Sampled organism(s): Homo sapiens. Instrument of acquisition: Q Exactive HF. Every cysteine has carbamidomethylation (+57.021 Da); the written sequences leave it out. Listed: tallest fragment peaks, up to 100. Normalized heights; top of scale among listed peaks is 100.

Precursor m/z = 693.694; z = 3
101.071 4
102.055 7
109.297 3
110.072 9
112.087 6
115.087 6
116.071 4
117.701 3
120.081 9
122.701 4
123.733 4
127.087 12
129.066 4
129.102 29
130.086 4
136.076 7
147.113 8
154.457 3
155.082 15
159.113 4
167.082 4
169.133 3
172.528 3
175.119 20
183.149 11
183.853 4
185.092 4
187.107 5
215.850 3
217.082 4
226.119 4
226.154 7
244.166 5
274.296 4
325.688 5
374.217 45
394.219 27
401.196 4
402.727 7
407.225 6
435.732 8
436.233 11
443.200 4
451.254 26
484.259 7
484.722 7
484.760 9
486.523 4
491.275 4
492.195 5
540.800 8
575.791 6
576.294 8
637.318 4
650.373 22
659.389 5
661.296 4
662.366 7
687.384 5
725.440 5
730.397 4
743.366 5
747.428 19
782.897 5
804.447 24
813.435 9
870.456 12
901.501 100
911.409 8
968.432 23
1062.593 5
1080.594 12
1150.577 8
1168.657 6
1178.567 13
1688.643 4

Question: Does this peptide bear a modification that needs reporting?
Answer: Yes. Reportable: phosphorylation on S4.

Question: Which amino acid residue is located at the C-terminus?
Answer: Arginine, written R.

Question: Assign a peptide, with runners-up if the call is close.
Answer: PRAS(+79.97)PPPQGPLPGPPGALHR
Probability: 0.99

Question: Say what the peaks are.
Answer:
imm. Q 101.071
imm. H 110.072
imm. R-NH3 112.087
internal GP-CO 127.087
internal GA 129.066
internal GP 155.082
y(1) 175.119
internal PQ 226.119
y(6)^2 325.688
y(7)^2 374.217
b(4)-H3PO4 394.219
y(8)^2 402.727
b(8)-H3PO4^2 407.225
b(9)-H3PO4^2 435.732
y(9)^2 451.254
b(10)-H3PO4^2 484.259
b(9)^2 484.722
b(5)-H3PO4 491.275
b(4) 492.195
b(11)-H3PO4^2 540.800
y(6) 650.373
y(7)-NH3 730.397
y(7) 747.428
y(8) 804.447
b(8)-H3PO4 813.435
b(9)-H3PO4 870.456
y(9) 901.501
b(8) 911.409
b(9) 968.432
b(11)-H3PO4 1080.594
a(11) 1150.577
y(12) 1168.657
b(11) 1178.567

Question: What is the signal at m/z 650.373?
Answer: The peak at m/z 650.373 is the ion y(6), which here means the last 6 residues (PGALHR), charge 1+.